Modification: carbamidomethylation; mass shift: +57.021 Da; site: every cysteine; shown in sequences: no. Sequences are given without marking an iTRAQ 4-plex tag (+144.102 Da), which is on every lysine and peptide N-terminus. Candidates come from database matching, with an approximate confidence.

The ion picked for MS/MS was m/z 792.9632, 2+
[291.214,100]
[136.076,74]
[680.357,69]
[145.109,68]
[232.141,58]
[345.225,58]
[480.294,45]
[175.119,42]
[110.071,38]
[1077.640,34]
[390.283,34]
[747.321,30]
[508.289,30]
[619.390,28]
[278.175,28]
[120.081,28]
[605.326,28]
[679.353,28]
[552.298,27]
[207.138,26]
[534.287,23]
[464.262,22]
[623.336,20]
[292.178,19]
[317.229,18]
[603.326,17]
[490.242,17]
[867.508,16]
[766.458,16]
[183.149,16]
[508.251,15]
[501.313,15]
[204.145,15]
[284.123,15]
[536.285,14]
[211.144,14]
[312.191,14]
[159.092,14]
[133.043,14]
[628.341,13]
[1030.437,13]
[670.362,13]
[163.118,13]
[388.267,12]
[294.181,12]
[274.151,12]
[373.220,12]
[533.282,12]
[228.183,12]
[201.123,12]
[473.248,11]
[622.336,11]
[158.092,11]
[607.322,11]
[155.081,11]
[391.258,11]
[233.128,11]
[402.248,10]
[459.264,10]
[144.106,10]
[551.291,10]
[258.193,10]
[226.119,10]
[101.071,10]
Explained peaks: 291.214 is y1, 136.076 is immonium Y, 145.109 is intact tag, 232.141 is b1, 345.225 is b2, 480.294 is a3, 1077.640 is y8, 390.283 is y2, 508.289 is b3, 619.390 is y4, 120.081 is immonium F, 317.229 is a2, 867.508 is y6, 766.458 is y5, 501.313 is y3-NH3, 204.145 is a1, 312.191 is int PLT, 294.181 is int PLT-H2O, 101.071 is immonium Q
Likeliest peptide: SLYPLTFTQVK [0.99]
Mods: only the fixed ones
Monoisotopic mass: 1583.9167 Da
Bond coverage: 8 of 10
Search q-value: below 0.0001

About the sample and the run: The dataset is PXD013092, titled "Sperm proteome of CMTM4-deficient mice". Source species: Mus musculus. Sample details: material: sperm; itraq mix: Cmtm4 knockout and wild type. Proteins were proteolysed with trypsin. Acquired on Q Exactive.